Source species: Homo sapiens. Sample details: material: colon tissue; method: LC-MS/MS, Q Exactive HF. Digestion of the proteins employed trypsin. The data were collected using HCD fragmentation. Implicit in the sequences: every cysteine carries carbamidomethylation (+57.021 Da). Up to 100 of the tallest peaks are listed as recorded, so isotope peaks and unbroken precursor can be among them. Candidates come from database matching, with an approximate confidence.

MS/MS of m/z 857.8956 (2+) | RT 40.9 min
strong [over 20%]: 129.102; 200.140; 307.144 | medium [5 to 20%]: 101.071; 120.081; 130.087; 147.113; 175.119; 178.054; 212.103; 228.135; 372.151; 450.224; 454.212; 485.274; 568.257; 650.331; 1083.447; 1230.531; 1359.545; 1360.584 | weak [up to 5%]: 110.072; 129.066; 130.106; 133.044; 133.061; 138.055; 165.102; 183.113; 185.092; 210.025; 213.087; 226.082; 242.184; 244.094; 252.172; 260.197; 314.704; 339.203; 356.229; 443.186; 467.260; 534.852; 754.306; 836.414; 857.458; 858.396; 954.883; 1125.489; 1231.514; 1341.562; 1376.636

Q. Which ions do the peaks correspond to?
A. 147.11 y(1), 307.14 y(2), 454.21 y(3), 568.26 y(4), 754.31 y(6), 1083.45 y(9), 1230.53 y(10), 1359.55 y(11), 228.14 b(2), 356.23 b(3), 485.27 b(4), 129.10 y(1)-18, 130.09 y(1)-17, 1341.56 y(11)-18, 339.20 b(3)-17, 467.26 b(4)-18, 200.14 a(2), 226.08 internal-EN-18, 242.18 internal-LK, 244.09 internal-EN, 101.07 Imm-Q, 120.08 Imm-F, 133.04 Imm-C(cam), 130.11 y(1)-18 13C

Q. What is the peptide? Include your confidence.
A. NLKEFSQNGENFCK
Match confidence: 0.99

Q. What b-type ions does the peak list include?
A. b2, b3 and b4.

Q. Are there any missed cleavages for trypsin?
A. 1 found, after K3.

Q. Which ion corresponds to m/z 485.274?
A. Ion: b(4). m/z: 485.274. Corresponds to the first 4 residues (NLKE), charge 1+.